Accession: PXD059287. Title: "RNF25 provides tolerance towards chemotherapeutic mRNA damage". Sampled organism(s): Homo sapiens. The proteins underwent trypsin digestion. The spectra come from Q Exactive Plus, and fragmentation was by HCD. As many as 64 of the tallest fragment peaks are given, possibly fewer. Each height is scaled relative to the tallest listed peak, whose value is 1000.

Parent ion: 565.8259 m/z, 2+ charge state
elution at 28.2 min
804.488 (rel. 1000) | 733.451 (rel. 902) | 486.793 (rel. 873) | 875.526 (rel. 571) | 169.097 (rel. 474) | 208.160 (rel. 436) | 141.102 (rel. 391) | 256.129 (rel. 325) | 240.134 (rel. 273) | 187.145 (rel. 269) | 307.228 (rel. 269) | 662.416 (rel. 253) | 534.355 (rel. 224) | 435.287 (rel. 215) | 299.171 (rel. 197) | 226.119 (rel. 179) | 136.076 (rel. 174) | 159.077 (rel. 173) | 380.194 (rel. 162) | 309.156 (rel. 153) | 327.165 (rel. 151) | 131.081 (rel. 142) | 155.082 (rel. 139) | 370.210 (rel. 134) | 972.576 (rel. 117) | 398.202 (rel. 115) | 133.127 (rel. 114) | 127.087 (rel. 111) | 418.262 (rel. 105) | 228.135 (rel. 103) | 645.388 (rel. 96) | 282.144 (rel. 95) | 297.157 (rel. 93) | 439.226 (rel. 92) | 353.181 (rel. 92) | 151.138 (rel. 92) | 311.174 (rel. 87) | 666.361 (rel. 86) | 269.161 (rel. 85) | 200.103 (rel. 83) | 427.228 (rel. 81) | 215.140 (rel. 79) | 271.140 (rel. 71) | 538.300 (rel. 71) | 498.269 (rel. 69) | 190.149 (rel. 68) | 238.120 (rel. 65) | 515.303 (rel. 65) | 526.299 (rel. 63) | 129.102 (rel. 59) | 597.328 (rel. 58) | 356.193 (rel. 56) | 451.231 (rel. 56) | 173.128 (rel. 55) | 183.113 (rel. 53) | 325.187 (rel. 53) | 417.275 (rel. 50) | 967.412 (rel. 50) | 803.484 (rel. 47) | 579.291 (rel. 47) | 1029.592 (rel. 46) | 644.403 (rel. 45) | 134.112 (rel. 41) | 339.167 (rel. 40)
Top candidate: TGPAAAQVQVGK[Label:2H(4)]
Probability: 99%
Molecular formula: C48H79[2H]4N15O16
Theoretical neutral mass: 1129.6393 Da
Mass error: -1.8 ppm
Bonds covered: 11 of 11
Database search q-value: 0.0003
Residues the ladder does not order: none
Ion assignments: 127.087 is internal-GP-CO, 131.081 is a2, 133.127 is y1-H2O, 134.112 is y1-NH3, 141.102 is internal-PA-CO, 151.138 is y1, 155.082 is internal-GP, 159.077 is b2, 169.097 is internal-PA, 190.149 is y2-H2O, 200.103 is internal-AQ, 208.160 is y2, 226.119 is internal-GPA, 228.135 is a3, 238.120 is b3-H2O, 240.134 is internal-PAA, 256.129 is b3, 271.140 is internal-AAQ, 297.157 is internal-GPAA, 299.171 is a4, 307.228 is y3, 309.156 is b4-H2O, 311.174 is internal-PAAA, 327.165 is b4, 356.193 is internal-QVQ, 370.210 is a5, 380.194 is b5-H2O, 398.202 is b5, 417.275 is y4-H2O, 418.262 is y4-NH3, 427.228 is internal-AQVQ, 435.287 is y4, 451.231 is b6-H2O, 486.793 is y10++, 515.303 is y11++, 534.355 is y5, 538.300 is internal-PAAAQV, 579.291 is b7-H2O, 645.388 is y6-NH3, 662.416 is y6, 733.451 is y7, 804.488 is y8, 875.526 is y9, 972.576 is y10, 1029.592 is y11